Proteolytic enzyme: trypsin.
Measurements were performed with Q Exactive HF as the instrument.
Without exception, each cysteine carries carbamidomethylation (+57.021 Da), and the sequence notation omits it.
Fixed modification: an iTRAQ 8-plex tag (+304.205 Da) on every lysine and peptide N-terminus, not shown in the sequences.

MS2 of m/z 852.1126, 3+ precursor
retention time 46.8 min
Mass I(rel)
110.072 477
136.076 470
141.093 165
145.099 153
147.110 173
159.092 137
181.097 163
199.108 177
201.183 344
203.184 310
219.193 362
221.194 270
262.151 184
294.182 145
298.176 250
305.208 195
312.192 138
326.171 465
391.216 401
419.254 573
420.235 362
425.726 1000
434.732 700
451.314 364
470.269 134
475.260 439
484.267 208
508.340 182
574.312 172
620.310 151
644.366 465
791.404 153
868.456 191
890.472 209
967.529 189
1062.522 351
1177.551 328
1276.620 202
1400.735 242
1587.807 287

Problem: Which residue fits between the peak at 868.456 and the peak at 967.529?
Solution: The observed gap, 99.073, agrees with the residue mass of valine (V), 99.068.

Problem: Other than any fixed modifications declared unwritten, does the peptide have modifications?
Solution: No reportable modification.

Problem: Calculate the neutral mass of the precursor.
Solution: Take the m/z, subtract 1.00728, multiply what remains by 3, and you get 2553.316 Da.

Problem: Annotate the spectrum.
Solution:
262.151: y2
791.404: y6
890.472: y7
1062.522: y9
1177.551: y10
1276.620: y11
1587.807: y14
419.254: b1
644.366: b3
391.216: b4++
868.456: b5
434.732: b5++
967.529: b6
484.267: b6++
425.726: b5-H2O++
475.260: b6-H2O++
574.312: b8-H2O++
181.097: internal PT-H2O
199.108: internal PT
294.182: internal PTL-H2O
298.176: internal VPT
312.192: internal PTL
110.072: imm. H
159.092: imm. W

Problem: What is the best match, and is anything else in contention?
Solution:
* NPQHSVPTLVDGDVTLWESR (almost certain, 99%)

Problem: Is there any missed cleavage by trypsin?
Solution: Zero.